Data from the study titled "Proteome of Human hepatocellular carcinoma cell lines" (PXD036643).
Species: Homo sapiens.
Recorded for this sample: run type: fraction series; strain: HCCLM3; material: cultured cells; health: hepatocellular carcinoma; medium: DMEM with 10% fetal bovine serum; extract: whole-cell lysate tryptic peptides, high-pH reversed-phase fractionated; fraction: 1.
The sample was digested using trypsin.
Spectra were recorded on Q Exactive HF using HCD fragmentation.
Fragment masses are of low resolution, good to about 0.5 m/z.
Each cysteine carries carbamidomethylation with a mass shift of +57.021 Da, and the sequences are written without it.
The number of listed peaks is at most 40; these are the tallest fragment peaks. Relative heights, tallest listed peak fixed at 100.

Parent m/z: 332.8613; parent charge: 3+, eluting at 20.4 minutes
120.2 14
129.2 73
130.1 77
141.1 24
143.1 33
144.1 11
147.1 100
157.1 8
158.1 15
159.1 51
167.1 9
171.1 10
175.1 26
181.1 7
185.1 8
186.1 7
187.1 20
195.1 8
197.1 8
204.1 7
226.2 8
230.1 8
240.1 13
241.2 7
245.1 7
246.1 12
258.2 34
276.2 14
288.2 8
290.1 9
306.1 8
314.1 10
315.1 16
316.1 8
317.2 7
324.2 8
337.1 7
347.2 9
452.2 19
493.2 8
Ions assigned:
| m/z | ion |
|---|---|
| 147.1 | y1 |
| 246.1 | y2 |
| 159.1 | y3²⁺ |
| 290.1 | y8³⁺ |
| 245.1 | b2 |
| 187.1 | b3²⁺ |
| 129.2 | y1-H2O |
Leading candidate: EDKPPLAVK - very likely
Modifications: none
Calculated monoisotopic mass: 995.5651 Da
Explained intensity: 37%
Cleavages seen: 6 of 8
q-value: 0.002
Species: Homo sapiens
Neutral mass: 995.562 Da